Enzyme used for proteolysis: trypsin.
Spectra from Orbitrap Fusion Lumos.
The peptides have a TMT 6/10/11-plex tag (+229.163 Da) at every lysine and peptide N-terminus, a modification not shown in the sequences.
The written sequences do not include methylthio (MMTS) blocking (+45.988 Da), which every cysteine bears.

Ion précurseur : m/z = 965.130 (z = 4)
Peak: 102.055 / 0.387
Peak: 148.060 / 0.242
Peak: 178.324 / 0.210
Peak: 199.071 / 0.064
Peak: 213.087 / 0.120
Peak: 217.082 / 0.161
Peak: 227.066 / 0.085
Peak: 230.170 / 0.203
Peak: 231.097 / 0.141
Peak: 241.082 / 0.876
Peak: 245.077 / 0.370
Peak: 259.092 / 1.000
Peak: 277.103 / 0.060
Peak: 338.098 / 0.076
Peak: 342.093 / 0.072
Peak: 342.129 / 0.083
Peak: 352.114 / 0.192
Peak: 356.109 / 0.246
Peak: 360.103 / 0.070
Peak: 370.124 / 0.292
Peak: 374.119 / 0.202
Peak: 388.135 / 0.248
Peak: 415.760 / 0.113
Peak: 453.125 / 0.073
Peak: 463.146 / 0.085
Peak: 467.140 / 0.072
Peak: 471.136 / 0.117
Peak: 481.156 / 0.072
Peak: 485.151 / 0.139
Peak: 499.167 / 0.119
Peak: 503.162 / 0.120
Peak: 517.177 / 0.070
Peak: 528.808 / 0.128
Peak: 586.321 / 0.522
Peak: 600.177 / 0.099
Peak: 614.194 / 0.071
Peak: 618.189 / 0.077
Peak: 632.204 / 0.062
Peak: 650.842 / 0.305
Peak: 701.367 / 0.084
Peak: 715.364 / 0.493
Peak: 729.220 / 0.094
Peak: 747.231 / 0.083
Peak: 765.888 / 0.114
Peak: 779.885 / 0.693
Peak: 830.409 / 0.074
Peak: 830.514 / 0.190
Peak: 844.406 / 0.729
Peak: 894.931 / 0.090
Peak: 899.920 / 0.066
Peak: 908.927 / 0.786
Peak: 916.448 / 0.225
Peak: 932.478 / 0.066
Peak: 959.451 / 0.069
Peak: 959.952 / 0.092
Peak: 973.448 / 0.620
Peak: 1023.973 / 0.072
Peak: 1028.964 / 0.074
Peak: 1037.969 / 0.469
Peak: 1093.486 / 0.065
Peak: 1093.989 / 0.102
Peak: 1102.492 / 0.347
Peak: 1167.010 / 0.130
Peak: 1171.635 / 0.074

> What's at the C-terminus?
Glutamate [E].

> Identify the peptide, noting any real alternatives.
KNEPEDEEEEEEEEEEEDDEEEEEDEE
Reliability: confident, 99%

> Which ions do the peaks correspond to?
y2-H2O at 259.09, b11 2+ at 908.93, b10 2+ at 844.41, b9 2+ at 779.89, b12 2+ at 973.45, b6 2+ at 586.32, b8 2+ at 715.36, b13 2+ at 1037.97, imm E at 102.06, internal-ED at 245.08, b14 2+ at 1102.49, b7 2+ at 650.84, internal-EEE-H2O at 370.12, internal-EEE at 388.14, y1 at 148.06, whole tag at 230.17, y3-H2O at 374.12, b3 at 830.51, internal-ED-CO at 217.08, b15 2+ at 1167.01, b5 2+ at 528.81, y4-H2O at 503.16, b3 2+ at 415.76, b14-H2O 2+ M+1 at 1093.99, internal-ED-H2O at 227.07, internal-PED at 342.13, b6 at 1171.64, b13-H2O 2+ at 1028.96, internal-EDD-H2O at 342.09, internal-EEEE at 517.18, internal-EDD at 360.10, b11-H2O 2+ at 899.92, b14-H2O 2+ at 1093.49, y5-H2O at 632.20, y2 at 277.10